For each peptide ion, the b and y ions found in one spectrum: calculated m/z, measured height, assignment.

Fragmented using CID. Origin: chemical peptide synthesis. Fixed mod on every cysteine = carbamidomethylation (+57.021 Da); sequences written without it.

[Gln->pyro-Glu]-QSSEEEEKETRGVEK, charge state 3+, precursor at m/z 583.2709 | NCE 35
199.071 (I=7) (b2)
216.626 (I=7) (y4^2)
276.155 (I=4) (y2)
286.103 (I=5) (b3)
294.677 (I=2) (y5^2)
345.201 (I=44) (y6^2)
375.224 (I=2) (y3)
409.722 (I=13) (y7^2)
415.146 (I=7) (b4)
432.245 (I=3) (y4)
465.688 (I=1) (b8^2)
473.769 (I=39) (y8^2)
530.209 (I=8) (b9^2)
538.291 (I=18) (y9^2)
544.189 (I=14) (b5)
588.346 (I=1) (y5)
602.812 (I=36) (y10^2)
658.784 (I=40) (b11^2)
667.333 (I=53) (y11^2)
673.231 (I=5) (b6)
687.294 (I=2) (b12^2)
689.394 (I=5) (y6)
731.855 (I=19) (y12^2)
736.829 (I=17) (b13^2)
775.371 (I=15) (y13^2)
801.350 (I=100) (b14^2)
802.274 (I=12) (b7)
818.437 (I=6) (y7)
818.887 (I=3) (y14^2)
930.369 (I=6) (b8)
1059.411 (I=16) (b9)

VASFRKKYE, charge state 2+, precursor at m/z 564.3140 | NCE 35
171.113 (I=3) (b2)
311.124 (I=30) (y2)
362.211 (I=1) (y5^2)
405.213 (I=7) (b4)
409.256 (I=37) (b7^2)
439.219 (I=17) (y3)
479.261 (I=71) (y7^2)
490.787 (I=100) (b8^2)
514.780 (I=71) (y8^2)
689.409 (I=29) (b6)
723.415 (I=10) (y5)
817.504 (I=56) (b7)
870.483 (I=5) (y6)
957.515 (I=32) (y7)
1028.552 (I=4) (y8)

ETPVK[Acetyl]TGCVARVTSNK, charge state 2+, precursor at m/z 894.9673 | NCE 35
261.156 (I=1) (y2)
328.150 (I=7) (b3)
348.188 (I=3) (y3)
427.219 (I=2) (b4)
449.235 (I=6) (y4)
543.268 (I=4) (b10^2)
548.304 (I=7) (y5)
597.324 (I=5) (b5)
621.319 (I=1) (b11^2)
681.862 (I=19) (y12^2)
698.372 (I=3) (b6)
704.405 (I=9) (y6)
731.396 (I=7) (y13^2)
775.442 (I=9) (y7)
779.922 (I=100) (y14^2)
821.914 (I=2) (b15^2)
830.446 (I=36) (y15^2)
874.510 (I=7) (y8)
1034.541 (I=4) (y9)
1085.530 (I=1) (b10)
1091.563 (I=21) (y10)
1192.610 (I=29) (y11)
1241.631 (I=3) (b11)
1340.699 (I=7) (b12)
1362.716 (I=6) (y12)
1441.747 (I=6) (b13)
1528.779 (I=3) (b14)
1659.885 (I=1) (y15)

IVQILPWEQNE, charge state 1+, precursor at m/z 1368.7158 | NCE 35
567.386 (I=3) (b5)
802.337 (I=100) (y6)
850.519 (I=4) (b7)
915.421 (I=24) (y7)
979.561 (I=15) (b8)
1028.505 (I=7) (y8)
1107.620 (I=10) (b9)
1156.563 (I=8) (y9)
1221.663 (I=11) (b10)

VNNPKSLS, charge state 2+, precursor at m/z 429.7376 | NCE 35
214.119 (I=72) (b2)
219.134 (I=4) (y2)
306.166 (I=4) (y3)
323.182 (I=9) (y6^2)
328.162 (I=37) (b3)
377.216 (I=24) (b7^2)
380.203 (I=12) (y7^2)
434.261 (I=1) (y4)
531.314 (I=99) (y5)
553.309 (I=4) (b5)
640.341 (I=5) (b6)
645.357 (I=100) (y6)
753.425 (I=69) (b7)
759.400 (I=9) (y7)

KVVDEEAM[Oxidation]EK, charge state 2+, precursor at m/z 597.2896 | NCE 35
228.171 (I=7) (b2)
327.239 (I=9) (b3)
423.191 (I=8) (y3)
442.266 (I=51) (b4)
494.228 (I=21) (y4)
524.237 (I=5) (b9^2)
571.309 (I=8) (b5)
623.271 (I=22) (y5)
700.351 (I=9) (b6)
752.313 (I=62) (y6)
771.388 (I=3) (b7)
867.340 (I=39) (y7)
918.424 (I=6) (b8)
966.408 (I=100) (y8)
1047.466 (I=11) (b9)
1065.477 (I=54) (y9)